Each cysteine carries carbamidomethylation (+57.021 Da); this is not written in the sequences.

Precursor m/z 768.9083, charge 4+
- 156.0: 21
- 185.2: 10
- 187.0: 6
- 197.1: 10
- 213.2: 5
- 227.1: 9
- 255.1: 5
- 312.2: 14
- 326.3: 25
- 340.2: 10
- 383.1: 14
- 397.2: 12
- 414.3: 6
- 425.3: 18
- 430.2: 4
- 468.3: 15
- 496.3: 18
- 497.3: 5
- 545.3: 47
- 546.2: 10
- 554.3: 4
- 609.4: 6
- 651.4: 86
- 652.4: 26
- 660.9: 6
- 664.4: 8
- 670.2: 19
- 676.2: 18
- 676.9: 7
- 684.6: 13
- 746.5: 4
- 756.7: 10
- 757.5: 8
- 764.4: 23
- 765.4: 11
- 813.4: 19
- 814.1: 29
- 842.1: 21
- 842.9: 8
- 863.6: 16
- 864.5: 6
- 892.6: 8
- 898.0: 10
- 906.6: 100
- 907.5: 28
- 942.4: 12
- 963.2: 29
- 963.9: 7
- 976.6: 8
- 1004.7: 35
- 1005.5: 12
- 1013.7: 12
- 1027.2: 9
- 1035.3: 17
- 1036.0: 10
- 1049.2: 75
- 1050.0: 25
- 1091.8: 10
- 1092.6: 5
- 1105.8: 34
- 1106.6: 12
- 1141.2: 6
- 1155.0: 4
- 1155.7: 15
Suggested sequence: TRGDDPNADGFRPLIGELTALVLPELGVH
Chance of being right: 99%
Mods: none
Formula: C136H218N38O43
Intensity explained: 65%
Bonds covered: 19 of 28
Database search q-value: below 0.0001
Precursor neutral mass: 3071.604 Da
Ions assigned:
156.0: y1
255.1: y2
312.2: y3
425.3: y4
213.2: y4^2+
554.3: y5
651.4: y6
326.3: y6^2+
764.4: y7
863.6: y8
976.6: y9
430.2: b4
545.3: b5
414.3: b8^2+
942.4: b9
756.7: b14^2+
813.4: b15^2+
842.1: b16^2+
906.6: b17^2+
963.2: b18^2+
1013.7: b19^2+
676.2: b19^3+
1049.2: b20^2+
1105.8: b21^2+
1155.0: b22^2+
746.5: y7-18
1004.7: b19-18^2+
546.2: b5 isotope
652.4: y6 isotope
765.4: y7 isotope
864.5: y8 isotope

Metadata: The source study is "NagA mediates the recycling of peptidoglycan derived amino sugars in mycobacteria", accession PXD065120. The sample was prepared from Mycolicibacterium smegmatis. Recorded for this sample: material: whole cells; medium: Middlebrook 7H9; time: mid-exponential phase (OD600 0.8); genotype: nagA deletion mutant. The proteins underwent trypsin digestion. Acquisition was done on Orbitrap Fusion. MS2 resolution: low (0.5 m/z tolerance).